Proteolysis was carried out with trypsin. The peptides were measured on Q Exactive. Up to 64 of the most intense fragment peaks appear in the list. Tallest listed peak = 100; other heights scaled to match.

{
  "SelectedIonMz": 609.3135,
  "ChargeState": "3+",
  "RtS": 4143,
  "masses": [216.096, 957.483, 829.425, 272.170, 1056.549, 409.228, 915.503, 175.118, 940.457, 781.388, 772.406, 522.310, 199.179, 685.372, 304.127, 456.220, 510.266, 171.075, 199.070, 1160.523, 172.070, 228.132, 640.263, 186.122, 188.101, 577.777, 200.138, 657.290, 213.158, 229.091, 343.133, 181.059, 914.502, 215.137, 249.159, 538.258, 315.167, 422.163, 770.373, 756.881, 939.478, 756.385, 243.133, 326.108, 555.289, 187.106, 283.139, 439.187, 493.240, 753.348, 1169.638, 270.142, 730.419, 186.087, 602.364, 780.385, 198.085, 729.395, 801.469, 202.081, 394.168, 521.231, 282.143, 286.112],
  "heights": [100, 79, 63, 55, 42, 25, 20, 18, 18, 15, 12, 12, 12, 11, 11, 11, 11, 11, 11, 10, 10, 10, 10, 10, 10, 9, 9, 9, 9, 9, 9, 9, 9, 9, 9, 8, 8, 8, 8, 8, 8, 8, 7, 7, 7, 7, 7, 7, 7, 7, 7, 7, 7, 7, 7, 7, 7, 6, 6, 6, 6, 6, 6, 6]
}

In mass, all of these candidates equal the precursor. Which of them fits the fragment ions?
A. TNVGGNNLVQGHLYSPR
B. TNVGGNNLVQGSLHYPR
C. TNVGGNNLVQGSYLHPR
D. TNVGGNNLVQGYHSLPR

C

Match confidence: 0.99
Fragment matches: int. GN 172.070; y1 175.118; int. QG 186.087; a2 188.101; b2-H2O 198.085; b2-NH3 199.070; int. NL-CO 200.138; int. LV 213.158; b2 216.096; int. NL 228.132; int. NN 229.091; y2 272.170; int. GNN 286.112; b3 315.167; int. GGNN 343.133; y3 409.228; y4 522.310; b7-NH3 640.263; b7 657.290; y5 685.372; b8-NH3 753.348; y14++ 756.385; y14++ isotope 756.881; b8 770.373; y6 772.406; y7 829.425; y8-H2O 939.478; y8-NH3 940.457; y8 957.483; y9 1056.549; y10 1169.638